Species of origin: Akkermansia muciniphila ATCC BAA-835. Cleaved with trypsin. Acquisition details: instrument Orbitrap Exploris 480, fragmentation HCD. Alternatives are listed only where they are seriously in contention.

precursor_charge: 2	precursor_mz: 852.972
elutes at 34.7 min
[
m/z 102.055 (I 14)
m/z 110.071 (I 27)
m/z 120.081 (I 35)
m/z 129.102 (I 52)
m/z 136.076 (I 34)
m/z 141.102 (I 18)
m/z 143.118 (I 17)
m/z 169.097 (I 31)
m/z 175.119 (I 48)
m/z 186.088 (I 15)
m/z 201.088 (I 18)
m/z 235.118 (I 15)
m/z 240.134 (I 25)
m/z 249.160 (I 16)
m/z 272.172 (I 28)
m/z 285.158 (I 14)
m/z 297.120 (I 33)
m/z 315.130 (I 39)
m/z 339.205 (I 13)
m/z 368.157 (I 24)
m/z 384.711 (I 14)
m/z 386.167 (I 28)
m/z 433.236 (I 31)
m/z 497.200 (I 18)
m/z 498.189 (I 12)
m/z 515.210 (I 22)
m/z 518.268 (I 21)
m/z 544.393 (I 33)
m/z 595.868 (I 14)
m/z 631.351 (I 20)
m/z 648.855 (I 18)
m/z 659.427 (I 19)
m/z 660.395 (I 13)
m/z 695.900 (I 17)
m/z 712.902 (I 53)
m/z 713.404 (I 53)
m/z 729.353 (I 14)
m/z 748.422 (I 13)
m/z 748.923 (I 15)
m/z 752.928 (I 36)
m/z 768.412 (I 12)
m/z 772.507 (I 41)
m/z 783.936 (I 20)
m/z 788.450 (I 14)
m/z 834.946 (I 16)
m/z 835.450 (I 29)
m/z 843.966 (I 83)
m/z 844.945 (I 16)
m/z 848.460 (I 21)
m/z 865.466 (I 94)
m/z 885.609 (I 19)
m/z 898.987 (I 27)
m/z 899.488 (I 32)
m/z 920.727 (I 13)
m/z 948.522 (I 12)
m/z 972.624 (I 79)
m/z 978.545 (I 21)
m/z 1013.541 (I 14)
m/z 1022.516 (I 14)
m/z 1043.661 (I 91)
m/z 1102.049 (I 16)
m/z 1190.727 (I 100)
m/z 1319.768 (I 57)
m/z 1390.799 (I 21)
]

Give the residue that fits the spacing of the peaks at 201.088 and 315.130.
Gap: 114.042 | Match: asparagine (N) | Residue mass: 114.043

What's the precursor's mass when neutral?
Using (m/z − 1.00728) × 2, the mass is 1703.929 Da.

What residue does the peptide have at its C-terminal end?
R = arginine.

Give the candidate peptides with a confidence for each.
EANAEFASILDKLKR (0.99)

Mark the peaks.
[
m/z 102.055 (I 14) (a1)
m/z 110.071 (I 27) (none)
m/z 120.081 (I 35) (immonium F)
m/z 129.102 (I 52) (none)
m/z 136.076 (I 34) (none)
m/z 141.102 (I 18) (none)
m/z 143.118 (I 17) (none)
m/z 169.097 (I 31) (none)
m/z 175.119 (I 48) (y1)
m/z 186.088 (I 15) (internal AN)
m/z 201.088 (I 18) (b2)
m/z 235.118 (I 15) (none)
m/z 240.134 (I 25) (none)
m/z 249.160 (I 16) (none)
m/z 272.172 (I 28) (none)
m/z 285.158 (I 14) (none)
m/z 297.120 (I 33) (b3-H2O)
m/z 315.130 (I 39) (b3)
m/z 339.205 (I 13) (none)
m/z 368.157 (I 24) (b4-H2O)
m/z 384.711 (I 14) (none)
m/z 386.167 (I 28) (b4)
m/z 433.236 (I 31) (none)
m/z 497.200 (I 18) (b5-H2O)
m/z 498.189 (I 12) (b5-NH3)
m/z 515.210 (I 22) (b5)
m/z 518.268 (I 21) (none)
m/z 544.393 (I 33) (y4)
m/z 595.868 (I 14) (y10^2)
m/z 631.351 (I 20) (none)
m/z 648.855 (I 18) (none)
m/z 659.427 (I 19) (y5)
m/z 660.395 (I 13) (y11^2)
m/z 695.900 (I 17) (y12^2)
m/z 712.902 (I 53) (none)
m/z 713.404 (I 53) (none)
m/z 729.353 (I 14) (none)
m/z 748.422 (I 13) (none)
m/z 748.923 (I 15) (none)
m/z 752.928 (I 36) (y13^2)
m/z 768.412 (I 12) (none)
m/z 772.507 (I 41) (y6)
m/z 783.936 (I 20) (none)
m/z 788.450 (I 14) (y14^2)
m/z 834.946 (I 16) (none)
m/z 835.450 (I 29) (none)
m/z 843.966 (I 83) (p-H2O^2)
m/z 844.945 (I 16) (none)
m/z 848.460 (I 21) (none)
m/z 865.466 (I 94) (none)
m/z 885.609 (I 19) (none)
m/z 898.987 (I 27) (none)
m/z 899.488 (I 32) (none)
m/z 920.727 (I 13) (none)
m/z 948.522 (I 12) (none)
m/z 972.624 (I 79) (y8)
m/z 978.545 (I 21) (none)
m/z 1013.541 (I 14) (none)
m/z 1022.516 (I 14) (none)
m/z 1043.661 (I 91) (y9)
m/z 1102.049 (I 16) (none)
m/z 1190.727 (I 100) (y10)
m/z 1319.768 (I 57) (y11)
m/z 1390.799 (I 21) (y12)
]

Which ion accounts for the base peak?
At m/z 1190.727: y10, corresponding to the last 10 residues (FASILDKLKR), charge 1+.

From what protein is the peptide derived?
3-deoxy-D-manno-octulosonic acid transferase (Amuc_0474, B2UNU2), residues 224 to 238.

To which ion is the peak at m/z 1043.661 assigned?
The ion observed at m/z 1043.661 is y9. It represents the last 9 residues (ASILDKLKR), charge 1+.

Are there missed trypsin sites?
The peptide has 2, after K12 and K14.